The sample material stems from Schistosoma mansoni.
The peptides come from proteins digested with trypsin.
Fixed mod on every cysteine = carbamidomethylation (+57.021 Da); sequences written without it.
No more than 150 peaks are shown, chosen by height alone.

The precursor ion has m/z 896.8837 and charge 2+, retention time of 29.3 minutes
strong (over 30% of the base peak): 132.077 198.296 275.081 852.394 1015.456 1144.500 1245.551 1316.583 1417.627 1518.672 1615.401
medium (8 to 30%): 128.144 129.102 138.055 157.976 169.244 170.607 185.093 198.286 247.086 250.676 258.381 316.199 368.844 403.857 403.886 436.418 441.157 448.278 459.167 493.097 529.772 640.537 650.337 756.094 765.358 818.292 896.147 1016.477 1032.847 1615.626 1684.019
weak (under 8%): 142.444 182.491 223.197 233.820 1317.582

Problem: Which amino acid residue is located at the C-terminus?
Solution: K (lysine).

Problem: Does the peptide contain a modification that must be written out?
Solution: No, none to report.

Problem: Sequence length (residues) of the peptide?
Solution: Peptide length = 16 residues.

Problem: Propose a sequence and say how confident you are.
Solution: NCTTATEYSDSDSTIK
Match confidence: high

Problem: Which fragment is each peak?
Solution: {"129.102": "y(1)-H2O+", "247.086": "a(2)+", "275.081": "b(2)+", "448.278": "y(4)+", "459.167": "b(4)-H2O+", "650.337": "y(6)+", "765.358": "y(7)+", "852.394": "y(8)+", "1015.456": "y(9)+", "1144.500": "y(10)+", "1245.551": "y(11)+", "1316.583": "y(12)+", "1317.582": "y(12)+ iso1", "1417.627": "y(13)+", "1518.672": "y(14)+"}

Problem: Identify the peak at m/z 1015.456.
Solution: The identity of the m/z 1015.456 peak is y(9)+: the last 9 residues (YSDSDSTIK), charge 1+.

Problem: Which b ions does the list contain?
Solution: b2.

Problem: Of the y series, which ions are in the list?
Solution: y4, y6, y7, y8, y9, y10, y11, y12, y13 and y14.

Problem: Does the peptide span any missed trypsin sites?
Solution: No missed sites.